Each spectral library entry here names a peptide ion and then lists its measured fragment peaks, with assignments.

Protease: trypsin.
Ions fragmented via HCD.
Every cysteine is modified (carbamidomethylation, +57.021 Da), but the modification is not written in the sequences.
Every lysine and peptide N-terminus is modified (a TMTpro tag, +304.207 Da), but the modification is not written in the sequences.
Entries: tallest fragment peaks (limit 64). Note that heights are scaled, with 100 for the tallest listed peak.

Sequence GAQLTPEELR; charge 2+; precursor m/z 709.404
m/z: 101.071; Int: 16 [immonium Q]
m/z: 110.072; Int: 23
m/z: 120.081; Int: 31
m/z: 147.113; Int: 20
m/z: 158.092; Int: 11 [y_1-NH3]
m/z: 173.129; Int: 10
m/z: 175.119; Int: 77 [y_1]
m/z: 186.124; Int: 9
m/z: 201.124; Int: 8
m/z: 204.135; Int: 49
m/z: 227.103; Int: 13
m/z: 230.170; Int: 30
m/z: 231.113; Int: 9
m/z: 233.181; Int: 13
m/z: 288.203; Int: 71 [y_2]
m/z: 303.203; Int: 13
m/z: 305.214; Int: 23 [intact tag]
m/z: 323.225; Int: 19
m/z: 323.697; Int: 11
m/z: 325.169; Int: 12
m/z: 329.182; Int: 11
m/z: 334.173; Int: 11
m/z: 356.146; Int: 21 [int(PEE)]
m/z: 359.215; Int: 10
m/z: 361.244; Int: 8
m/z: 362.236; Int: 13 [b_1]
m/z: 374.239; Int: 8
m/z: 405.279; Int: 8 [a_2]
m/z: 417.246; Int: 25 [y_3]
m/z: 433.274; Int: 27 [b_2]
m/z: 451.320; Int: 14
m/z: 504.311; Int: 18
m/z: 561.332; Int: 29 [b_3]
m/z: 562.353; Int: 12
m/z: 575.349; Int: 27
m/z: 626.316; Int: 14 [y_5-NH3]
m/z: 643.341; Int: 27 [y_5]
m/z: 646.380; Int: 17
m/z: 659.424; Int: 11
m/z: 667.342; Int: 11
m/z: 674.417; Int: 28 [b_4]
m/z: 677.380; Int: 12
m/z: 687.387; Int: 11
m/z: 717.424; Int: 8
m/z: 731.393; Int: 13
m/z: 744.388; Int: 10 [y_6]
m/z: 775.464; Int: 39 [b_5]
m/z: 795.400; Int: 15
m/z: 857.474; Int: 9 [y_7]
m/z: 1051.560; Int: 8
m/z: 1130.598; Int: 10 [b_8]
m/z: 1157.703; Int: 12
m/z: 1188.633; Int: 20
m/z: 1213.634; Int: 11
m/z: 1217.649; Int: 8
m/z: 1218.658; Int: 9
m/z: 1239.639; Int: 14
m/z: 1243.651; Int: 11
m/z: 1244.647; Int: 12
m/z: 1256.662; Int: 43
m/z: 1257.662; Int: 100
m/z: 1260.673; Int: 96
m/z: 1262.680; Int: 94
m/z: 1289.671; Int: 9
Confidence: 0.99

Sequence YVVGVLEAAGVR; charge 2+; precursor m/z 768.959
m/z: 120.080; Int: 7
m/z: 155.082; Int: 8
m/z: 158.093; Int: 12 [y_1-NH3]
m/z: 175.119; Int: 49 [y_1]
m/z: 209.653; Int: 14
m/z: 210.152; Int: 10
m/z: 211.660; Int: 9
m/z: 212.158; Int: 14
m/z: 230.171; Int: 20
m/z: 232.177; Int: 5
m/z: 233.181; Int: 8
m/z: 243.134; Int: 7
m/z: 269.125; Int: 12
m/z: 305.215; Int: 21 [intact tag]
m/z: 314.181; Int: 7 [y_3-NH3]
m/z: 331.209; Int: 6 [y_3]
m/z: 355.716; Int: 7
m/z: 356.217; Int: 10
m/z: 385.221; Int: 6 [y_4-NH3]
m/z: 402.246; Int: 7 [y_4]
m/z: 404.283; Int: 16
m/z: 411.756; Int: 8
m/z: 418.299; Int: 8
m/z: 423.309; Int: 8
m/z: 440.284; Int: 22 [a_1]
m/z: 451.320; Int: 6
m/z: 468.277; Int: 49 [b_1]
m/z: 473.283; Int: 47 [y_5]
m/z: 506.308; Int: 5
m/z: 532.819; Int: 6
m/z: 539.352; Int: 7 [a_2]
m/z: 567.347; Int: 36 [b_2]
m/z: 602.326; Int: 6 [y_6]
m/z: 666.415; Int: 21 [b_3]
m/z: 709.422; Int: 6
m/z: 710.426; Int: 15
m/z: 711.428; Int: 21
m/z: 715.410; Int: 8 [y_7]
m/z: 723.437; Int: 24 [b_4]
m/z: 732.476; Int: 8
m/z: 733.481; Int: 9
m/z: 814.479; Int: 6 [y_8]
m/z: 822.505; Int: 31 [b_5]
m/z: 871.501; Int: 33 [y_9]
m/z: 935.590; Int: 9 [b_6]
m/z: 970.569; Int: 35 [y_10]
m/z: 977.548; Int: 6
m/z: 1064.634; Int: 10 [b_7]
m/z: 1069.637; Int: 38 [y_11]
m/z: 1124.619; Int: 7
m/z: 1232.701; Int: 12
m/z: 1304.736; Int: 5
m/z: 1307.746; Int: 18
m/z: 1358.748; Int: 6
m/z: 1362.763; Int: 8
m/z: 1363.772; Int: 8
m/z: 1364.768; Int: 9
m/z: 1375.773; Int: 36
m/z: 1376.772; Int: 90
m/z: 1379.784; Int: 80
m/z: 1380.786; Int: 94
m/z: 1381.790; Int: 100
m/z: 1407.784; Int: 6
m/z: 1408.783; Int: 6
Confidence: 0.99

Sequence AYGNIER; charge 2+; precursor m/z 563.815
m/z: 101.071; Int: 5
m/z: 102.055; Int: 4 [immonium E]
m/z: 110.072; Int: 10
m/z: 112.087; Int: 13 [immonium R-NH3]
m/z: 115.087; Int: 6
m/z: 116.071; Int: 11
m/z: 136.076; Int: 25 [immonium Y]
m/z: 158.093; Int: 20 [y_1-NH3]
m/z: 172.072; Int: 5
m/z: 175.119; Int: 100 [y_1]
m/z: 206.093; Int: 5
m/z: 230.171; Int: 17
m/z: 233.181; Int: 5
m/z: 243.109; Int: 5
m/z: 269.125; Int: 7
m/z: 287.135; Int: 7 [y_2-NH3]
m/z: 288.203; Int: 4
m/z: 304.162; Int: 5 [y_2]
m/z: 305.215; Int: 12 [intact tag]
m/z: 321.156; Int: 9
m/z: 335.135; Int: 12 [int(YGN)]
m/z: 338.183; Int: 6
m/z: 348.257; Int: 5 [a_1]
m/z: 356.192; Int: 4
m/z: 376.252; Int: 15 [b_1]
m/z: 406.173; Int: 4
m/z: 417.246; Int: 4 [y_3]
m/z: 420.223; Int: 4
m/z: 434.258; Int: 16
m/z: 451.320; Int: 5
m/z: 490.331; Int: 4
m/z: 514.264; Int: 6 [y_4-NH3]
m/z: 531.782; Int: 4
m/z: 539.316; Int: 9 [b_2]
m/z: 547.342; Int: 10
m/z: 579.326; Int: 10
m/z: 580.286; Int: 4
m/z: 588.311; Int: 5 [y_5]
m/z: 596.337; Int: 11 [b_3]
m/z: 661.385; Int: 12
m/z: 677.341; Int: 4
m/z: 682.386; Int: 6 [a_4]
m/z: 693.368; Int: 18
m/z: 710.380; Int: 36 [b_4]
m/z: 734.347; Int: 4 [y_6-NH3]
m/z: 751.375; Int: 8 [y_6]
m/z: 789.443; Int: 7
m/z: 822.412; Int: 6
m/z: 823.466; Int: 6 [b_5]
m/z: 879.433; Int: 5
m/z: 894.443; Int: 4
m/z: 897.455; Int: 13
m/z: 948.458; Int: 12
m/z: 949.458; Int: 13
m/z: 951.469; Int: 7
m/z: 952.466; Int: 17
m/z: 954.475; Int: 18
m/z: 965.483; Int: 38
m/z: 966.482; Int: 82
m/z: 969.493; Int: 90
m/z: 971.500; Int: 100
m/z: 994.479; Int: 4
m/z: 995.478; Int: 5
m/z: 997.489; Int: 8
Confidence: 0.99